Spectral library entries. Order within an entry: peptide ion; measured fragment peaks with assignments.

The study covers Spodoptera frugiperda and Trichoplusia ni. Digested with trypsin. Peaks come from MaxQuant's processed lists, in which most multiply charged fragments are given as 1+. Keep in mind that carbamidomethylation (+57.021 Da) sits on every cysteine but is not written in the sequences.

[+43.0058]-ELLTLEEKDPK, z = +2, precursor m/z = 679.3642
244.166, 1000 "y2";
959.507, 583 "y8";
1114.565, 558 "b9";
286.140, 547 "b2";
173.056, 404 "b1";
716.348, 276;
1072.588, 249 "y9";
858.455, 206 "y7";
829.431, 173;
949.482, 163;
942.511, 148;
745.374, 148 "y6";
482.261, 145 "b4-H2O";
1097.536, 115 "b9-NH3";
399.225, 115 "b3";
1357.721, 115 "parent";
226.155, 114 "y2-H2O";
249.159, 113;
129.103, 104 "y1-H2O";
136.076, 98;
615.301, 95;
500.272, 93 "b4";
147.113, 88 "y1";
277.154, 81;
616.322, 79;
215.140, 77 "int(LT)";
595.346, 75 "b5-H2O";
502.216, 75 "int(EEKD)";
1071.557, 75;
625.298, 65;
366.165, 63;
258.144, 58 "a2";
145.061, 56 "a1";
1053.547, 51;
373.174, 48 "int(EKD)";
310.214, 42;
484.205, 42;
243.134, 41 "int(LE)";
487.287, 41 "y4";
698.337, 41;
1096.557, 38 "b9-H2O";
861.385, 36;
187.145, 35 "int(LT-CO)";
811.421, 34;
212.103, 32;
1185.665, 30 "y10";
738.371, 28;
457.268, 28 "int(LTLE)";
439.259, 27;
405.210, 25;
601.326, 17;
473.222, 17 "int(TLEE)";
199.181, 16;
359.192, 16 "y3";
240.135, 15;
344.182, 15 "int(TLE)";
924.505, 15;
130.086, 13 "y1-NH3";
670.846, 13 "parent-NH3++";
593.343, 13 "y10++";
382.202, 13;
536.798, 12 "y9++";
788.440, 12;
387.191, 12 "int(EEK)"
Posterior probability: 90%

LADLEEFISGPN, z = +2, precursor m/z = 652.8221
230.114, 1000 "y2";
287.135, 352 "y3";
374.168, 330 "y4";
359.027, 328;
300.155, 243 "b3";
178.212, 193;
213.087, 150 "y2-NH3";
155.081, 142 "int(GP)";
431.087, 114;
818.398, 69 "b7";
355.071, 66;
688.305, 60;
287.169, 60;
558.242, 53;
802.385, 52;
671.326, 51 "b6";
120.081, 51 "immonium F";
803.412, 51;
1106.537, 51;
343.015, 50;
874.419, 49;
358.164, 47 "int(DLE)";
243.135, 47 "int(LE)";
819.387, 47;
1088.526, 46;
707.309, 45;
268.167, 45;
259.090, 45 "int(EE)";
773.360, 45;
341.020, 44;
149.045, 44;
127.086, 43 "int(GP-CO)";
357.068, 42;
229.118, 41 "int(DL)";
873.420, 41;
630.484, 41;
523.914, 40;
801.389, 40;
129.102, 39;
201.124, 38 "int(IS)";
706.307, 37;
487.260, 36;
133.060, 35 "y1";
356.152, 34 "y4-H2O";
294.148, 34;
605.266, 33;
183.150, 33;
515.742, 32;
157.134, 32 "a2";
183.167, 30;
221.084, 29;
159.091, 28
Posterior probability: 99%

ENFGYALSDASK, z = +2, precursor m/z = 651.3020
1237.715, 1000;
359.028, 805;
911.446, 658 "y9";
691.365, 627 "y7";
355.069, 463;
120.081, 414 "immonium F";
429.088, 395;
226.083, 355 "b2-H2O";
620.327, 337 "y6";
244.093, 281 "b2";
507.241, 276 "y5";
136.076, 274 "immonium Y";
1058.509, 257 "y10";
854.425, 237 "y8";
789.415, 234;
568.344, 233;
599.232, 213;
341.018, 210;
345.161, 207;
430.174, 200 "b4-H2O";
187.108, 196;
401.709, 193;
639.382, 192;
143.118, 179;
373.152, 178 "b3-H2O";
199.180, 175;
974.491, 166;
802.409, 163;
239.095, 160;
215.103, 144;
305.182, 142 "y3";
860.454, 141;
129.103, 129 "y1-H2O";
1291.767, 125;
674.381, 124;
325.190, 117;
147.397, 86;
712.313, 78;
225.044, 76;
147.113, 74 "y1";
227.176, 74;
768.433, 73;
493.206, 72;
175.119, 70;
199.072, 70;
244.165, 69;
159.091, 69;
234.146, 69 "y2";
603.348, 68;
869.473, 65;
221.085, 63;
216.097, 62 "a2";
216.135, 62 "y2-H2O";
781.341, 61;
892.494, 58;
147.390, 58;
1216.625, 57;
982.538, 56;
331.169, 56;
292.130, 55 "int(GYA)";
130.086, 55 "y1-NH3";
420.212, 55 "y4";
328.130, 54;
342.144, 54
Posterior probability: 99%

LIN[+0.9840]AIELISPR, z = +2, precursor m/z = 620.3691
1013.563, 1000 "y9";
199.181, 341 "a2";
827.501, 226 "y7";
714.415, 204 "y6";
585.374, 108 "y5";
898.536, 94 "y8";
227.177, 71 "b2";
300.157, 51 "int(IN[+0.9840]A)";
359.203, 50 "y3";
957.550, 41;
272.169, 34 "y2";
472.290, 34 "y4";
1126.648, 33 "y10";
385.245, 30 "a4";
996.537, 29 "y9-NH3";
858.479, 28;
169.134, 25;
294.181, 23;
197.128, 14;
542.284, 14;
577.341, 13;
413.237, 13 "b4";
199.201, 13;
159.077, 12;
178.236, 12;
243.134, 12 "int(IE)";
859.497, 12;
655.364, 11 "b6";
282.183, 11;
342.174, 11 "y3-NH3";
995.546, 10 "y9-H2O"
Posterior probability: 99%

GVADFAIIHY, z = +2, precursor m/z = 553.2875
129.102, 1000 "a2";
319.140, 497 "y2";
157.097, 358 "b2";
120.081, 341 "immonium F";
110.072, 314 "immonium H";
334.140, 175 "int(ADF)";
251.150, 128 "int(IH)";
405.177, 125 "int(ADFA)";
432.224, 94 "y3";
301.129, 84 "y2-H2O";
136.076, 81 "immonium Y";
518.262, 67;
616.344, 61 "y5";
155.081, 61;
147.113, 60;
171.149, 58;
263.104, 57 "int(DF)";
234.124, 54;
489.270, 54;
197.129, 53;
130.086, 53;
447.225, 50 "int(DFAI)";
228.134, 49 "b3";
183.113, 45;
187.071, 44 "int(AD)";
545.309, 44 "y4";
175.119, 43;
364.234, 43 "int(IIH)";
219.113, 41 "int(FA)";
141.066, 41;
211.144, 38;
183.149, 36;
332.197, 34 "int(FAI)";
127.087, 34;
156.076, 34;
166.062, 33;
159.077, 33 "int(AD-CO)";
763.414, 32 "y6";
435.271, 30 "int(AIIH)";
143.118, 29 "int(VA-CO)";
307.143, 29;
171.113, 28 "int(VA)";
199.180, 28 "int(II-CO)";
235.106, 27 "int(DF-CO)";
286.140, 27 "int(VAD)";
223.155, 26 "int(IH-CO)";
244.166, 26;
273.135, 25;
169.134, 24;
323.021, 22;
191.117, 21 "int(FA-CO)";
878.436, 20 "y7";
201.123, 19;
310.212, 19;
949.483, 19 "y8";
324.228, 19;
155.118, 18;
174.055, 18;
1032.485, 18;
227.175, 17 "int(II)";
343.162, 17 "b4";
138.066, 16;
157.133, 16 "int(AI-CO)";
185.128, 16 "int(AI)"
Posterior probability: 99%

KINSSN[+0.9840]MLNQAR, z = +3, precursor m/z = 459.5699
488.258, 1000 "y4";
601.343, 665 "y5";
645.321, 527 "b6";
588.347, 355;
776.362, 257 "b7";
374.215, 227 "y3";
471.231, 199 "y4-NH3";
247.108, 197;
175.119, 137 "y1";
473.321, 113;
627.309, 112 "b6-H2O";
701.436, 103;
246.155, 103 "y2";
917.525, 100;
532.203, 91;
584.316, 89 "y5-NH3";
758.347, 86 "b7-H2O";
499.227, 85;
660.260, 71;
237.163, 68;
129.102, 65;
243.108, 63 "int(NQ)";
294.677, 63;
136.076, 60;
670.354, 56;
535.283, 51;
404.142, 51 "int(NSSN[+0.9840])";
732.383, 50 "y6";
369.138, 45;
748.368, 43 "a7";
345.224, 41;
549.230, 40;
403.159, 37;
454.209, 37;
357.189, 36 "y3-NH3";
544.292, 36;
258.108, 35;
202.082, 33 "int(NS)";
406.736, 33;
847.414, 33 "y7";
462.256, 30;
239.094, 30;
570.332, 30;
274.118, 29;
241.081, 20;
351.219, 20;
178.236, 19;
147.113, 19;
228.135, 19 "int(IN)";
406.242, 18;
339.206, 17 "b3-NH3";
247.639, 17;
609.306, 17;
206.600, 17;
530.296, 16 "b5";
599.318, 16;
246.127, 16;
443.267, 15 "b4";
889.450, 15 "b8";
425.254, 15 "b4-H2O";
829.487, 14;
242.187, 14 "b2";
226.081, 14;
741.340, 14
Posterior probability: 99%